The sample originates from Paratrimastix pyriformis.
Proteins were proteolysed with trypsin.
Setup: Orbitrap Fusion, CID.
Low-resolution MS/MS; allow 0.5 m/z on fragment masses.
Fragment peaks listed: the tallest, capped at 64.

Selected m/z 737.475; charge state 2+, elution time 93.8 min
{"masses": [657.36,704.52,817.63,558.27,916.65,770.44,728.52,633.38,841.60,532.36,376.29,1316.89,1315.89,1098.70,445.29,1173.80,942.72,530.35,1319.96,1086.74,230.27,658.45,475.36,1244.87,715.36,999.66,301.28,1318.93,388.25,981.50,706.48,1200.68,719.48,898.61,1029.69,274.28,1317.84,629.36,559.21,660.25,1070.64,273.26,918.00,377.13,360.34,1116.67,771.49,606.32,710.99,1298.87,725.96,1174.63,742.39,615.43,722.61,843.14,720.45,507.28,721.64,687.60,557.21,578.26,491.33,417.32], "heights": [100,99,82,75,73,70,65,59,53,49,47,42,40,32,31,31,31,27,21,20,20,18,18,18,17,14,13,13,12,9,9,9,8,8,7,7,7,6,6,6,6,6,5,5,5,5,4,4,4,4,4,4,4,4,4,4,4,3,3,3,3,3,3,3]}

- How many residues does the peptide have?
  The peptide has 11 residues.

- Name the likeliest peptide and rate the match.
  [TMT6plex]-ASGIVIATGVK[TMT6plex] - 99%

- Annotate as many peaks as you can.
  273.26 is a1, 301.28 is b1, 360.34 is a2, 376.29 is y1, 377.13 is y1 isotope, 388.25 is b2, 417.32 is a3, 445.29 is b3, 475.36 is y2, 530.35 is a4, 532.36 is y3, 558.27 is b4, 559.21 is b4 isotope, 615.43 is y4-H2O, 629.36 is a5, 633.38 is y4, 657.36 is b5, 658.45 is b5 isotope, 704.52 is y5, 728.52 is precursor-H2O++, 770.44 is b6, 771.49 is b6 isotope, 817.63 is y6, 841.60 is b7, 898.61 is y7-H2O, 916.65 is y7, 942.72 is b8, 981.50 is b9-H2O, 999.66 is b9, 1029.69 is y8, 1070.64 is a10, 1086.74 is y9, 1098.70 is b10, 1173.80 is y10, 1174.63 is y10 isotope

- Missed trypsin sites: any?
  Count: 0.

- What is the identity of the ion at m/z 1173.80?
  At m/z 1173.80: y10, corresponding to the last 10 residues (SGIVIATGVK), charge 1+.

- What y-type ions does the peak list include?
  y1, y2, y3, y4, y5, y6, y7, y8, y9 and y10.